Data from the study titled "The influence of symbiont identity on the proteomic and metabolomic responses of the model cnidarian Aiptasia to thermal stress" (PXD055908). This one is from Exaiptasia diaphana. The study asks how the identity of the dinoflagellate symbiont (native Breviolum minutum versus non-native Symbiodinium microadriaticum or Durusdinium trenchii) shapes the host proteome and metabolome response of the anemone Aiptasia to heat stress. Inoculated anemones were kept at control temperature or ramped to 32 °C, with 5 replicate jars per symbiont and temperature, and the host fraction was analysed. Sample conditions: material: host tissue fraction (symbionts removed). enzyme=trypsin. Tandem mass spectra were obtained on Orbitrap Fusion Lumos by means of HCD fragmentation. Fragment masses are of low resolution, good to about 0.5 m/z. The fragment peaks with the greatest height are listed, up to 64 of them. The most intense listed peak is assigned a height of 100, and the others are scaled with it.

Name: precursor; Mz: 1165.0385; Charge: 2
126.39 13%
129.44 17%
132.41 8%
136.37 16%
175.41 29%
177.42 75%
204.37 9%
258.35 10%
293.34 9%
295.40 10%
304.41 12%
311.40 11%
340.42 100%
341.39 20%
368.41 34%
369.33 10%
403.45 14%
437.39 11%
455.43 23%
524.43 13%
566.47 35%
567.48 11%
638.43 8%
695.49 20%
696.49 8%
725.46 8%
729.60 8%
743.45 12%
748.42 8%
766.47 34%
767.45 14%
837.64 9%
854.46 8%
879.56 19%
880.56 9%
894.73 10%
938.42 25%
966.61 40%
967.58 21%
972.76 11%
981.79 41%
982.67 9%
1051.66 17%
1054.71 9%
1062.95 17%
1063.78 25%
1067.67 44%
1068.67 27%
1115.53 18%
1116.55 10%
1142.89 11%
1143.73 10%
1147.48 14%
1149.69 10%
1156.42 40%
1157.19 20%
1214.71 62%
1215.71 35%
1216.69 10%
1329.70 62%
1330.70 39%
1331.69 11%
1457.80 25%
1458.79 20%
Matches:
* (+57.02)-FYSSNSEKDFTSLAEYVER (probable)
Modified residues: carbamidomethylation on the N-terminus
Calculated mass: 2328.0546 Da
Precursor error: +3.4 ppm
Share of listed intensity explained: 74%
Organism: Exaiptasia diaphana
Neutral mass: 2328.062 Da
Order not fixed by the main ion series: F1-Y2, E18-R19
Peak assignments: a1 = 177.42, y2 = 304.41, a2 = 340.42, b2 = 368.41, b2 iso1 = 369.33, y3 = 403.45, b3-H2O = 437.39, b3 = 455.43, b4-H2O = 524.43, y4 = 566.47, y4 iso1 = 567.48, b5-H2O = 638.43, y5 = 695.49, y5 iso1 = 696.49, b6-H2O = 725.46, y12++ = 729.60, b6 = 743.45, y6-H2O = 748.42, y6 = 766.47, y6 iso1 = 767.45, y14++ = 837.64, b7-H2O = 854.46, y7 = 879.56, y7 iso1 = 880.56, y15++ = 894.73, y8 = 966.61, y8 iso1 = 967.58, y17++ = 981.79, y9 = 1067.67, y9 iso1 = 1068.67, b9 = 1115.53, b9 iso1 = 1116.55, p-H2O++ = 1156.42, y10 = 1214.71, y10 iso1 = 1215.71, y11 = 1329.70, y11 iso1 = 1330.70, y12 = 1457.80, y12 iso1 = 1458.79